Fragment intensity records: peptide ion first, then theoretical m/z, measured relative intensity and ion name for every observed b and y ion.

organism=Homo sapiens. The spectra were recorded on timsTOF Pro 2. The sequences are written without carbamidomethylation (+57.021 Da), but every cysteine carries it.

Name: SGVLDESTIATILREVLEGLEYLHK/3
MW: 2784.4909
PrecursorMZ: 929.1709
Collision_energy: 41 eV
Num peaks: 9
357.213 65 b4
743.407 61 y12^2
942.533 70 y16^2
999.075 92 y17^2
1074.531 7 b11
1101.594 8 y9
1157.636 73 y20^2
1215.150 100 y21^2
1456.801 35 b14

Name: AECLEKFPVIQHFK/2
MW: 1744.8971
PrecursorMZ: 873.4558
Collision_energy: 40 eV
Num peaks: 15
294.181 86 y2
361.118 96 b3
431.240 69 y3
474.202 73 b4
559.299 76 y4
603.244 98 b5
672.383 23 y5
731.339 48 b6
868.504 72 y7
878.408 64 b7
1015.572 65 y8
1074.529 100 b9
1143.667 20 y9
1187.613 51 b10
1272.710 18 y10

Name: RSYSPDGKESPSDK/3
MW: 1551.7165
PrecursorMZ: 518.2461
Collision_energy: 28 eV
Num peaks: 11
424.211 76 y8^2
446.225 82 y4
494.236 81 b4
510.741 39 b9^2
533.257 100 y5
662.299 65 y6
703.813 84 b13^2
706.315 92 b6
763.337 38 b7
847.416 28 y8
962.443 42 y9

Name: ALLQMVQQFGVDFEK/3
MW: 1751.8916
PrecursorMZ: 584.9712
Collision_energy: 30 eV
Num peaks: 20
276.155 48 y2
298.213 94 b3
421.208 39 y7^2
426.271 48 b4
538.251 46 y4
549.267 55 y9^2
557.312 55 b5
637.319 41 y5
656.380 46 b6
664.321 49 y11^2
694.341 94 y6
728.350 45 y12^2
784.439 30 b7
841.409 100 y7
841.435 52 y14^2
912.497 31 b8
969.468 27 y8
1097.526 13 y9
1196.595 39 y10
1327.635 28 y11

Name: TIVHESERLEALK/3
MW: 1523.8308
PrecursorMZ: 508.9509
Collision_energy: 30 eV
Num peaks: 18
260.197 25 y2
451.266 22 b4
473.272 4 y8^2
533.288 39 b9^2
537.793 88 y9^2
573.361 33 y5
580.309 35 b5
597.809 55 b10^2
606.323 74 y10^2
633.328 46 b11^2
655.857 100 y11^2
712.399 32 y12^2
729.462 25 y6
858.504 13 y7
945.536 23 y8
952.485 23 b8
1065.569 10 b9
1074.579 36 y9

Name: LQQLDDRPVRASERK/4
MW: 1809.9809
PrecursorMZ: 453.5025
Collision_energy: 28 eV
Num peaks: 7
242.150 73 b2
303.214 85 y2
471.778 80 y8^2
483.754 100 b8^2
590.326 57 y5
607.342 74 y10^2
942.548 47 y8

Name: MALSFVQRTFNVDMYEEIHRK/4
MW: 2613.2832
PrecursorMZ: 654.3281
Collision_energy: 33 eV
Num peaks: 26
203.085 40 b2
316.169 56 b3
440.273 70 y3
487.756 100 y7^2
553.277 24 y8^2
553.357 60 y4
610.790 82 y9^2
648.332 32 b11^2
660.324 40 y10^2
682.399 52 y5
755.380 34 b13^2
790.880 53 y12^2
811.442 58 y6
919.454 55 y14^2
974.505 39 y7
983.484 55 y15^2
1033.018 69 y16^2
1034.545 67 b9
1105.546 34 y8
1106.552 45 y17^2
1150.068 41 y18^2
1156.546 34 b19^2
1220.573 26 y9
1319.641 13 y10
1433.684 36 y11
1509.752 32 b13

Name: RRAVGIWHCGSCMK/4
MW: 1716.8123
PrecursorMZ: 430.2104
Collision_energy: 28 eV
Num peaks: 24
270.672 51 b5^2
278.153 41 y2
313.210 78 b2
327.214 13 b6^2
371.638 42 y6^2
384.247 21 b3
420.254 37 b7^2
438.184 33 y3
440.167 28 y7^2
483.315 27 b4
488.783 98 b8^2
525.216 69 y4
540.336 64 b5
568.798 34 b9^2
582.237 100 y5
597.309 68 b10^2
640.825 31 b11^2
653.421 40 b6
742.268 93 y6
839.500 56 b7
879.327 20 y7
976.559 8 b8
1193.611 12 b10
1235.512 15 y10

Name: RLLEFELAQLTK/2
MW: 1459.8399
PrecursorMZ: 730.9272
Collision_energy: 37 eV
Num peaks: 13
248.160 22 y2
361.245 57 y3
489.303 88 y4
512.319 100 b4
560.340 60 y5
673.424 98 y6
788.430 55 b6
802.467 43 y7
901.514 66 b7
972.551 57 b8
1100.610 95 b9
1213.694 35 b10
1314.742 33 b11